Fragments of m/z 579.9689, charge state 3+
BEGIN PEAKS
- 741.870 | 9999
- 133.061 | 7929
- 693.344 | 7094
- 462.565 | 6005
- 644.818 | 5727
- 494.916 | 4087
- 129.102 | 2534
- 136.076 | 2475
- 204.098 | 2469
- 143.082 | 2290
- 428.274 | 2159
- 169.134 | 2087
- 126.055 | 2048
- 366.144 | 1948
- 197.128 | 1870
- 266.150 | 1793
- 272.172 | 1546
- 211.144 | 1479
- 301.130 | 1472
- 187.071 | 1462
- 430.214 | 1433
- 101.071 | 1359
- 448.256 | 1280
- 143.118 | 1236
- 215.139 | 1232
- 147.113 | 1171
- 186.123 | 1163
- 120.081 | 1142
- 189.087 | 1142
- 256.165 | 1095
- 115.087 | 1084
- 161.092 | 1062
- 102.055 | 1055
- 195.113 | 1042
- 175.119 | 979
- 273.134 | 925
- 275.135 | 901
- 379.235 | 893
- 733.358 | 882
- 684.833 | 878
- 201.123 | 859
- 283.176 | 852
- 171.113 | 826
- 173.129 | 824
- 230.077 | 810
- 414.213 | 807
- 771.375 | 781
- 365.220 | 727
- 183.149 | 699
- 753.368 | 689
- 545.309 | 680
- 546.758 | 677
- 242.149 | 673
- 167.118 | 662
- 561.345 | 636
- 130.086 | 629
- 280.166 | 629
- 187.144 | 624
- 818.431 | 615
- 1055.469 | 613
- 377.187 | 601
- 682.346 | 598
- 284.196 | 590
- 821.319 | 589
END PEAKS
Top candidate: AAIPPPVYEEQDRPR
Reliability: 99%
Next best: none close
Theoretical neutral mass: 1736.8846 Da; Observed mass: 1736.885 Da; Residues the ladder does not order: P6-V7, Y8-D12
Explained peaks:
101.071: immonium Q
102.055: immonium E
115.087: a2
136.076: immonium Y
143.082: b2
175.119: y1
256.165: b3
272.172: y2
379.235: internal AIPP
428.274: y3
494.916: y12+++
546.758: y8++
644.818: y10++
684.833: y11-NH3++
693.344: y11++
733.358: y12-NH3++
741.870: y12++

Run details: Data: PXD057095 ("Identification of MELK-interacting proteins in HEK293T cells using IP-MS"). The sample was obtained from Homo sapiens. Sample conditions: strain: HEK293T; material: cell lysate; extract: anti-FLAG immunoprecipitate, 3×FLAG peptide eluate; time: 48 h after transfection. Peptides were generated by digestion with trypsin. For these measurements the instrument was Q Exactive HF and fragmentation was done by HCD.